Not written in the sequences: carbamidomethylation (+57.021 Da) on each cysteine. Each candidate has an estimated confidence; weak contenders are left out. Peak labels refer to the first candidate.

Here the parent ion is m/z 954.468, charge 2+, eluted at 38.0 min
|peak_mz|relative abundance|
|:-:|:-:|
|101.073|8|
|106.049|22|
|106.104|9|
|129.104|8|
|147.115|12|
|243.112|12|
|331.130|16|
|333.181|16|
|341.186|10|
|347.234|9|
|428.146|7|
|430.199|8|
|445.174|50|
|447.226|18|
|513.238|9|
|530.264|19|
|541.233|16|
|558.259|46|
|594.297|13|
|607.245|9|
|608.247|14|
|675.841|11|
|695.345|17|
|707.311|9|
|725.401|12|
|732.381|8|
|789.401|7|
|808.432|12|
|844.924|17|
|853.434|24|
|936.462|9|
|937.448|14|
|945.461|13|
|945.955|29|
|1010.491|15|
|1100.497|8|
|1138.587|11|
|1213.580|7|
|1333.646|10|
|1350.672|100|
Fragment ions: 1350.672 y12 | 445.174 b4 | 558.259 b5 | 945.955 p-NH3 2+ | 853.434 y15 2+ | 530.264 a5 | 447.226 y4 | 695.345 y6 | 844.924 y15-NH3 2+ | 541.233 b5-NH3 | 331.130 b3 | 333.181 y3 | 1010.491 y9 | 945.461 p-H2O 2+ | 594.297 y5 | 243.112 int QN | 147.115 y1 | 808.432 y7 | 675.841 y12 2+ | 1138.587 y10 | 341.186 int PDK | 1333.646 y12-NH3 | 1100.497 b10 | 129.104 y1-H2O | 732.381 y13 2+ | 101.073 imm(Q) | 430.199 y4-NH3 | 789.401 y14 2+ | 428.146 b4-NH3 | 1213.580 b11
Peptide candidates:
#1 SDQNLPDKSDITFNGEK - 99%
Mods: none; Molecular formula: C80H126N22O32; Calculated mass: 1906.8908 Da; Matched intensity: 83%; Cleavages seen: 12 of 16; Order not shown by the fragments: S1-D2, P6-D7, S9-D10, G15-E16

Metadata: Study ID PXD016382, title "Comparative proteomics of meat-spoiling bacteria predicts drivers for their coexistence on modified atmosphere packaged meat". Recorded for this sample: material: bacterial cells; medium: meat simulation medium; time: exponential growth phase. The proteins underwent trypsin digestion. Data were collected with HCD fragmentation on Q Exactive HF-X.